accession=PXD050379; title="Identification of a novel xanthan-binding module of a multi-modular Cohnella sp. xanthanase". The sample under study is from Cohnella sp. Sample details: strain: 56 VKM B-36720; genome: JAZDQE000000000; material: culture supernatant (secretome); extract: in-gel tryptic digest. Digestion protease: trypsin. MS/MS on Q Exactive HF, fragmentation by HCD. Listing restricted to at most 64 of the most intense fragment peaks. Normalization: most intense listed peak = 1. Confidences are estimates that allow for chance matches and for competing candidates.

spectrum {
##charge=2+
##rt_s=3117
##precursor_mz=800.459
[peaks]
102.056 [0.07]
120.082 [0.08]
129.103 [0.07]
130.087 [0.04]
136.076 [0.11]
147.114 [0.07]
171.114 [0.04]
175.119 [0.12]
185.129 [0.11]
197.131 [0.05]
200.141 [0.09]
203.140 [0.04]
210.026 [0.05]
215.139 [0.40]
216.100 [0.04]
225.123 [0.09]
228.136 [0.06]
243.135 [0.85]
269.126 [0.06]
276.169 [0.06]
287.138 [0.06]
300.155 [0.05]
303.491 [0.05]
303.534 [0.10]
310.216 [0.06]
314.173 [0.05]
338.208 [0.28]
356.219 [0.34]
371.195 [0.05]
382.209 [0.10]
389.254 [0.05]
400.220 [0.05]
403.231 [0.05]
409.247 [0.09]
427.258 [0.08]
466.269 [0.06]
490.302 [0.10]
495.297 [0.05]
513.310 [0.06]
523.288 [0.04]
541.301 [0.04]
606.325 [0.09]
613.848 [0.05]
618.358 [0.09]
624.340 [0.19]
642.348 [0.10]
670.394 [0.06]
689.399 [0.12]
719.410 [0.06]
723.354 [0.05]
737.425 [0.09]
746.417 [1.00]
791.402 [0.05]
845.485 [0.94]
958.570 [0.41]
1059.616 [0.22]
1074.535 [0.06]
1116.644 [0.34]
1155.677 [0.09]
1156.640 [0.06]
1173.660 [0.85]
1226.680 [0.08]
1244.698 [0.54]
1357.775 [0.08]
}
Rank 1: ELLAGGTIVGAQTLTR, almost certain, 99%
Molecular formula: C69H122N20O23
Intensity explained: 82%
Cleavages seen: 14 of 15
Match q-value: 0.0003
Protein: Cytochrome b6 (KB449_11085, A0ABT6TG17)
Location: 175-190
Precursor neutral mass: 1598.903 Da
Fragment annotation: 175.119 y1 +R; 276.169 y2 +T; 389.254 y3 +L; 490.302 y4 +T; 618.358 y5 +Q; 689.399 y6 +A; 746.417 y7 +G; 845.485 y8 +V; 958.570 y9 +I; 1059.616 y10 +T; 1116.644 y11 +G; 1173.660 y12 +G; 1244.698 y13 +A; 1357.775 y14 +L; 243.135 b2 +EL; 356.219 b3 +L; 427.258 b4 +A; 541.301 b6 +GG; 642.348 b7 +T; 1156.640 y12-NH3; 1226.680 y13-H2O; 613.848 y13-H2O 2+; 670.394 y14-H2O 2+; 225.123 b2-H2O; 338.208 b3-H2O; 409.247 b4-H2O; 466.269 b5-H2O; 523.288 b6-H2O; 624.340 b7-H2O; 737.425 b8-H2O; 102.056 a1; 215.139 a2; 185.129 int(LA); 216.100 int(GGT); 228.136 int(VGA); 287.138 int(AGGT)